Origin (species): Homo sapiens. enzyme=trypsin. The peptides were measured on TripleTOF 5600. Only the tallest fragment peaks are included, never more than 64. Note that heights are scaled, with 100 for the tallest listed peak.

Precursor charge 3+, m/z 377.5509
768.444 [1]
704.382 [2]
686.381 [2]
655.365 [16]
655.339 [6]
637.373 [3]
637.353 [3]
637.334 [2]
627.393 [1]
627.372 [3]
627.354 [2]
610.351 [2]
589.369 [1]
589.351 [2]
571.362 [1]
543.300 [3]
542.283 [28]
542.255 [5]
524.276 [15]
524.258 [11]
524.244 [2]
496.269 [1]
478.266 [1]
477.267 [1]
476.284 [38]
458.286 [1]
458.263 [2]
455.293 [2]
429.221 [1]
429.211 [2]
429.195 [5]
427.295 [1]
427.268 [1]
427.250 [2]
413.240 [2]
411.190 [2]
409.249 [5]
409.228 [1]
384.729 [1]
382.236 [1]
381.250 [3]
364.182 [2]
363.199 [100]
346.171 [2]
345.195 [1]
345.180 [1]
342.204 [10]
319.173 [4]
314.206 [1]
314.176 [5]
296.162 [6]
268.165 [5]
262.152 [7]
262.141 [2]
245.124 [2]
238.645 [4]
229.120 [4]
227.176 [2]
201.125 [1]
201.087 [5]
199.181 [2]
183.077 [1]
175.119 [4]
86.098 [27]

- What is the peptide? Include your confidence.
  EAILDIITSR
Est. probability: 0.99
Could also be: n/a

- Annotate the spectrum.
  * 86.10 = L/I immonium
* 175.12 = y1
* 183.08 = b2-H2O
* 199.18 = internal-IL-CO
* 201.09 = b2
* 201.13 = internal-LD-CO
* 227.18 = internal-IL
* 229.12 = internal-LD
* 238.65 = y4^2
* 245.12 = y2-NH3
* 262.15 = y2
* 296.16 = b3-H2O
* 314.18 = b3
* 342.20 = internal-ILD
* 346.17 = y3-NH3
* 363.20 = y3
* 409.25 = y7^2
* 413.24 = internal-AILD
* 427.25 = b4
* 476.28 = y4
* 524.28 = b5-H2O
* 542.28 = b5
* 571.36 = y5-H2O
* 589.37 = y5
* 627.37 = a6
* 637.35 = b6-H2O
* 655.37 = b6
* 686.38 = y6-H2O
* 768.44 = b7

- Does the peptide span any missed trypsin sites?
  Zero.